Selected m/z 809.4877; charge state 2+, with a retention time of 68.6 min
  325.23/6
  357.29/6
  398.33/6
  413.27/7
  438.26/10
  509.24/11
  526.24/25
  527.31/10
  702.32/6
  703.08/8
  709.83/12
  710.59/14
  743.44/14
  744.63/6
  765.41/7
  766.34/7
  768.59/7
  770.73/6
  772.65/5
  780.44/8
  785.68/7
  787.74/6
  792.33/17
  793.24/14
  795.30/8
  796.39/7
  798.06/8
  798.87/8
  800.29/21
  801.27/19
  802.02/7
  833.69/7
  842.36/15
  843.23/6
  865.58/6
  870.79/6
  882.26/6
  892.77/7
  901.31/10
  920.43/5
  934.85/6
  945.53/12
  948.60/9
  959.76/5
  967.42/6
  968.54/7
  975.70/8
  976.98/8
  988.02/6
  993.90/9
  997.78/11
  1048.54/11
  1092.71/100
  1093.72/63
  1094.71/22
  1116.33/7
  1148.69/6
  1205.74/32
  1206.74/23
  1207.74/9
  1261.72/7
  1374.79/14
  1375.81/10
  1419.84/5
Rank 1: LKAVNSIISIVFGTR [0.55]
Measured neutral mass: 1616.961 Da
Fragment ions:
  325.23/6 ?
  357.29/6 ?
  398.33/6 ?
  413.27/7 ?
  438.26/10 ?
  509.24/11 b5-NH3
  526.24/25 b5
  527.31/10 b5 iso1
  702.32/6 ?
  703.08/8 ?
  709.83/12 ?
  710.59/14 ?
  743.44/14 ?
  744.63/6 ?
  765.41/7 ?
  766.34/7 ?
  768.59/7 ?
  770.73/6 ?
  772.65/5 ?
  780.44/8 ?
  785.68/7 ?
  787.74/6 ?
  792.33/17 ?
  793.24/14 ?
  795.30/8 ?
  796.39/7 ?
  798.06/8 ?
  798.87/8 ?
  800.29/21 parent-H2O²⁺
  801.27/19 ?
  802.02/7 ?
  833.69/7 ?
  842.36/15 ?
  843.23/6 ?
  865.58/6 ?
  870.79/6 ?
  882.26/6 ?
  892.77/7 ?
  901.31/10 ?
  920.43/5 ?
  934.85/6 ?
  945.53/12 ?
  948.60/9 ?
  959.76/5 ?
  967.42/6 ?
  968.54/7 ?
  975.70/8 ?
  976.98/8 ?
  988.02/6 ?
  993.90/9 ?
  997.78/11 ?
  1048.54/11 ?
  1092.71/100 y10
  1093.72/63 y10 iso1
  1094.71/22 ?
  1116.33/7 ?
  1148.69/6 ?
  1205.74/32 ?
  1206.74/23 ?
  1207.74/9 ?
  1261.72/7 ?
  1374.79/14 ?
  1375.81/10 ?
  1419.84/5 ?

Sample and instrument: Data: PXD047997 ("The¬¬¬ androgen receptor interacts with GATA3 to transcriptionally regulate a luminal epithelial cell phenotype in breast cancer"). Taxonomy: Homo sapiens. Sample conditions: material: breast cancer cell line chromatin; extract: chromatin immunoprecipitation (RIME). The enzyme used for digestion was trypsin. How were the spectra acquired? On LTQ Orbitrap Velos, using CID. Fragment tolerance: 0.5 m/z.